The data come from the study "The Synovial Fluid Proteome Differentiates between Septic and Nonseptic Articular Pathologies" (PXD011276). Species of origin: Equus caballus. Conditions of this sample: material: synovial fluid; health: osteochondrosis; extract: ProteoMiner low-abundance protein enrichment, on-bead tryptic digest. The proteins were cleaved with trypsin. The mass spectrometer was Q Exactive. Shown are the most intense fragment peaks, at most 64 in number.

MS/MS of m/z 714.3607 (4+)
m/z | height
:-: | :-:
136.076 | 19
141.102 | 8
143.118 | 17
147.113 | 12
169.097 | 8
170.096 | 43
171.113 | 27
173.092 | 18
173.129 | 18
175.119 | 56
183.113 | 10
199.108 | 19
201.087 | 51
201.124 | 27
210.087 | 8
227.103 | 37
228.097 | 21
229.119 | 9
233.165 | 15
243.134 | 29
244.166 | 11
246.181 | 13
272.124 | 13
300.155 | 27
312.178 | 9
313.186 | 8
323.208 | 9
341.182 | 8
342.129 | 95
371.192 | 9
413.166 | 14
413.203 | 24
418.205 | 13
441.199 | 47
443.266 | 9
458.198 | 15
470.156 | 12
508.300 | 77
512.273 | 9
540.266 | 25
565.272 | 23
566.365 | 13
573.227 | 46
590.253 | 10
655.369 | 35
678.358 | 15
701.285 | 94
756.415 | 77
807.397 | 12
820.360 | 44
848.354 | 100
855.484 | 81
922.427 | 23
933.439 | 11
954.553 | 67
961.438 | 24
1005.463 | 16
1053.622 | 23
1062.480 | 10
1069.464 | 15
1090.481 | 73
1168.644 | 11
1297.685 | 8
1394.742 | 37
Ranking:
  REGDDQFLEVAEAPEDVVVTFPVHR - 0.90
Modifications: none
Monoisotopic mass: 2853.3933 Da
Mass error: +7.1 ppm
Share of listed intensity explained: 80%
Cleavages seen: 17 of 24
Protein: Alpha-1-B glycoprotein (A1BG, F6VJR6)
Position in protein: 155-179
Neutral mass: 2853.414 Da
Stretches of unproven order: R1-D4, V10-A13, P22-V23
Labelled peaks:
* 141.10 = int. AP-CO
* 143.12 = int. VA-CO
* 169.10 = int. AP
* 171.11 = int. VA
* 173.09 = int. AE-CO
* 173.13 = int. VT-CO
* 175.12 = y(1)
* 183.11 = int. VT-H2O
* 199.11 = int. PE-CO
* 201.09 = int. AE
* 201.12 = int. VT
* 227.10 = int. PE
* 229.12 = int. EV
* 243.13 = int. LE
* 272.12 = int. AEA
* 300.16 = int. EVA
* 312.18 = y(2)
* 342.13 = int. PED
* 371.19 = int. VAEA
* 413.17 = int. APED
* 441.20 = int. PEDV
* 458.20 = b(4)
* 508.30 = y(4)
* 540.27 = int. PEDVV
* 573.23 = b(5)
* 655.37 = y(5)
* 701.29 = b(6)
* 756.42 = y(6)
* 820.36 = a(7)
* 848.35 = b(7)
* 855.48 = y(7)
* 933.44 = a(8)
* 954.55 = y(8)
* 961.44 = b(8)
* 1053.62 = y(9)
* 1062.48 = a(9)
* 1090.48 = b(9)
* 1168.64 = y(10)
* 1297.69 = y(11)
* 1394.74 = y(12)